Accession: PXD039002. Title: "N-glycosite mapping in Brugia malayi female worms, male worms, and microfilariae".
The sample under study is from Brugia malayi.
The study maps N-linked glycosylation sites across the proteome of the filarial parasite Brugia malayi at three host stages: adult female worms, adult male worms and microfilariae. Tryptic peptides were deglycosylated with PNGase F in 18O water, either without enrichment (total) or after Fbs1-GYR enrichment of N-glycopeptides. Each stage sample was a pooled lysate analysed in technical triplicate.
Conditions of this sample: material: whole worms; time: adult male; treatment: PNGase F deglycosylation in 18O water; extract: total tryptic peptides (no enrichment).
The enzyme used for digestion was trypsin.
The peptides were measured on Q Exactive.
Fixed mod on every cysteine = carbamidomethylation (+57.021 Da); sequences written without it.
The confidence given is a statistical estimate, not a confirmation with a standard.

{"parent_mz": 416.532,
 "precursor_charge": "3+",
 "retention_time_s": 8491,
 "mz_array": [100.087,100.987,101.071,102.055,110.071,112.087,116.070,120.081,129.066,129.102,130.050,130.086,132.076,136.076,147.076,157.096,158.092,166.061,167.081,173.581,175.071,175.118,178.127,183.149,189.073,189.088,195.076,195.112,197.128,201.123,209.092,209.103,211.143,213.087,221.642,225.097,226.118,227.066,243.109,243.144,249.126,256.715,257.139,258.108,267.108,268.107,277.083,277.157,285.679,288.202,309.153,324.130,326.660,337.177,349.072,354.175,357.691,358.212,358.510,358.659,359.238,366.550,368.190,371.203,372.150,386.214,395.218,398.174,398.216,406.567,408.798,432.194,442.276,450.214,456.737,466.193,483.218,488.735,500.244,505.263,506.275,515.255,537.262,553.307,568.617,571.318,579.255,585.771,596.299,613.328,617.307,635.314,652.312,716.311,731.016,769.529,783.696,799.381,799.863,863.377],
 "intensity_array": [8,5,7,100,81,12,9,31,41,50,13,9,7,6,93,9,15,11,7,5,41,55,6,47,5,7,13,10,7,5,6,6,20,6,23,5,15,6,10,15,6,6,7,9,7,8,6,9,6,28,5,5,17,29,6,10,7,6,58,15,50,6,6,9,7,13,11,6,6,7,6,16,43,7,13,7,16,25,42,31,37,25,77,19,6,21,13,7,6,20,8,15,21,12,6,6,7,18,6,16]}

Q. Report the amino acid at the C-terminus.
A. Residue: arginine (R).

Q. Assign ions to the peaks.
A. y1 = 175.118, y3 = 450.214, y4 = 579.255, y5 = 716.311, y5 2+ = 358.659, y6 = 863.377, y6 2+ = 432.194, y7 2+ = 488.735, y8 2+ = 537.262, y8 3+ = 358.510, b2 = 175.071, y1-NH3 = 158.092, y3-CH4SO = 386.214, y4-CH4SO = 515.255, y5-CH4SO = 652.312, y5-CH4SO 2+ = 326.660, y6-CH4SO = 799.381, y7-CH4SO 2+ = 456.737, y8-CH4SO 2+ = 505.263, a2 = 147.076, int(PLF) = 358.212, int(LFH) = 398.216, immonium Q = 101.071, immonium E = 102.055, immonium H = 110.071, immonium R-NH3 = 112.087, immonium F = 120.081

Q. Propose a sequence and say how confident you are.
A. SSPLFHEQM(ox)R
Confidence in the match: 99%
Could also be: none
Likely co-fragmented peptide: KNQELEM(ox)ALR, 3+, precursor 416.55. Ions: b2 = 243.144, y2 = 288.202, y3 = 359.238, b3 = 371.203, b4 = 500.244, y4 = 506.275, b5 = 613.328, y5 = 635.314